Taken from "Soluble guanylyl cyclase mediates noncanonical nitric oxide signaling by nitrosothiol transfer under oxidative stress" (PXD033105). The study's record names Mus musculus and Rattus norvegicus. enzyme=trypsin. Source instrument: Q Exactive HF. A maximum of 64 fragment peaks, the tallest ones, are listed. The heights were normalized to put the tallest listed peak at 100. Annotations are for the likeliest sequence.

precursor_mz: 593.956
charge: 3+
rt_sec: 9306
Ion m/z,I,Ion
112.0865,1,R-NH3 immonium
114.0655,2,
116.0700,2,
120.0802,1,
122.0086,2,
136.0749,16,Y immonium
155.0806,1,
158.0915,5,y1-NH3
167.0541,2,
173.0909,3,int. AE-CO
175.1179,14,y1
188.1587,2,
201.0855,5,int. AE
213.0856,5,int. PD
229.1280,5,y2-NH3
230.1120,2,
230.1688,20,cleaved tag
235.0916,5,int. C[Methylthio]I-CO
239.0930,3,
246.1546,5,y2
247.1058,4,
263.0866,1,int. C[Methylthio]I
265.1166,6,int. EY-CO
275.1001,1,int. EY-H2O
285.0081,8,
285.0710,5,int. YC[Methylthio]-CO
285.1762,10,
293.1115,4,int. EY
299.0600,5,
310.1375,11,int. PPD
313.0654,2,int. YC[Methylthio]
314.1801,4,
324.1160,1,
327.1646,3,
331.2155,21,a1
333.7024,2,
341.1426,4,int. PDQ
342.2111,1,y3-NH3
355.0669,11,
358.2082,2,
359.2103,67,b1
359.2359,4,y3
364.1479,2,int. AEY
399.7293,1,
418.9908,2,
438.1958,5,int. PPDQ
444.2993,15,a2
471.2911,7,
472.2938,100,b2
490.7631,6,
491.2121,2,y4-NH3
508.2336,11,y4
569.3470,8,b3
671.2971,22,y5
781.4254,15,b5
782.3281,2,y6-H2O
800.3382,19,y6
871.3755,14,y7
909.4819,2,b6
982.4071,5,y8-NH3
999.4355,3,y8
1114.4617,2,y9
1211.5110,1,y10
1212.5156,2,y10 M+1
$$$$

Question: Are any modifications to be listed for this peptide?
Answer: Yes - a TMT 6/10/11-plex tag on the N-terminus and methylthio (MMTS) blocking on C10.

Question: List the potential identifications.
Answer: [TMT6plex]-ELPPDQAEYC[Methylthio]IAR - 99%

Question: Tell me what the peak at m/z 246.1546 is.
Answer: m/z 246.1546 is labelled y2, which refers to the last 2 residues (AR), charge 1+.

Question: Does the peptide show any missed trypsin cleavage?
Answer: It has none.

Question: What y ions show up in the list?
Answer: y1, y2, y3, y4, y5, y6, y7, y8, y9 and y10.